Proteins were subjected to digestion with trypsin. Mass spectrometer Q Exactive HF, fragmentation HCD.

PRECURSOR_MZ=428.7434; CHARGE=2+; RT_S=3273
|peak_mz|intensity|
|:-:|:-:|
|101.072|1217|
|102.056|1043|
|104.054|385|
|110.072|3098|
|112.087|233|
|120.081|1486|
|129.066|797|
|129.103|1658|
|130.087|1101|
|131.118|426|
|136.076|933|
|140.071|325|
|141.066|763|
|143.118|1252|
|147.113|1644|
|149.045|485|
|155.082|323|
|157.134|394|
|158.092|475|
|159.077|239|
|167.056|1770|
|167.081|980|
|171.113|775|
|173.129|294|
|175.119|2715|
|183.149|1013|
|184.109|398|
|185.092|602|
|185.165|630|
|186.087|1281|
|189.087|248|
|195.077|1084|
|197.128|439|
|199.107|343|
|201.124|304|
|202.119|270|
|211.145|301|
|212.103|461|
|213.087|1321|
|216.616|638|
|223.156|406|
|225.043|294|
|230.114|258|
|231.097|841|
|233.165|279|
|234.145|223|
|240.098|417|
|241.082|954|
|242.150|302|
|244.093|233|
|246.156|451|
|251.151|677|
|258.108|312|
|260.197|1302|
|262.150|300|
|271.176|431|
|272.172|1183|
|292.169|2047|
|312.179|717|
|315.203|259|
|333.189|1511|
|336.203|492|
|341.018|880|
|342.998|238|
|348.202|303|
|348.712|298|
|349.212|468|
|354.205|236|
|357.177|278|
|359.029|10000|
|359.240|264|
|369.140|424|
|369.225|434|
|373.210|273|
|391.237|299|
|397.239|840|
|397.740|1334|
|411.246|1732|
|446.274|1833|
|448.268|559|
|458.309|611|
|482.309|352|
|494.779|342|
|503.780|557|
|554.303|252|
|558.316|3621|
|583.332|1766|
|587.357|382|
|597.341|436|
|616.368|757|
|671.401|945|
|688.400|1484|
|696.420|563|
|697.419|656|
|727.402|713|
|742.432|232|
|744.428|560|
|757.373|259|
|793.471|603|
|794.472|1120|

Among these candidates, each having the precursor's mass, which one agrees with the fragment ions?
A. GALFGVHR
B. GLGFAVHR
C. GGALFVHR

Answer: C (GGALFVHR). Totals of matched b and y ions: 5 for A, 4 for B and 8 for C.

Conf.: almost certain
Matched peaks: {"Imm-H": 110.072, "Imm-R-NH3": 112.087, "Imm-F": 120.081, "a3": 158.092, "y1": 175.119, "b3": 186.087, "y2": 312.179, "y5(2+)": 336.203, "y3": 411.246, "y4": 558.316, "y5": 671.401, "y6": 742.432}